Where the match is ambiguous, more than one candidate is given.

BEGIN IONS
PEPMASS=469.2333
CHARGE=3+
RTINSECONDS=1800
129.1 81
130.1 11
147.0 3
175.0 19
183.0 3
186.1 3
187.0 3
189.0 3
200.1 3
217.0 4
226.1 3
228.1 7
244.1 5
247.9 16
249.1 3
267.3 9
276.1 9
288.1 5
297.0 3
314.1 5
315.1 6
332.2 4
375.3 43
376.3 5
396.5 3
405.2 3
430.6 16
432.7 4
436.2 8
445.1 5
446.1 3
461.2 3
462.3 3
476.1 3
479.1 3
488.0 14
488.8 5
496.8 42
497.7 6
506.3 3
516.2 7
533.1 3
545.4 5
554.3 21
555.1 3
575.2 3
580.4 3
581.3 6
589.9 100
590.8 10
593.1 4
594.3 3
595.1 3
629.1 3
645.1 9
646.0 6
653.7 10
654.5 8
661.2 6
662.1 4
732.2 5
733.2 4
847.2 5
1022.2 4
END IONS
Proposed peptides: {"VKADQDSEAMRR": "99%"}
Modified residues: none | Formula: C55H96N20O21S | Monoisotopic mass: 1404.6780 Da | Cleavages seen: 8 of 11 | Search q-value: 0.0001 | Protein's organism: Homo sapiens | Order not fixed by the main ion series: S7-E8, A9-R11
Matched peaks:
| m/z | ion |
|---|---|
| 175.0 | y1 |
| 200.1 | a2 |
| 228.1 | b2 |
| 267.3 | y4 2+ |
| 375.3 | y6 2+ |
| 432.7 | y7 2+ |
| 436.2 | y11 3+ |
| 488.0 | y8-H2O 2+ |
| 496.8 | y8 2+ |
| 554.3 | y9 2+ |
| 589.9 | y10 2+ |
| 653.7 | y11 2+ |

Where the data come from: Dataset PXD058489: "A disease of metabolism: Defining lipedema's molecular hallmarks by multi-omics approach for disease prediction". Species: Homo sapiens. Sample details: run type: fraction series; material: subcutaneous adipose tissue; fraction: gel slice 1. The proteins were cleaved with trypsin. Analysis was carried out on Orbitrap Fusion Lumos. Fragment tolerance: 0.5 m/z.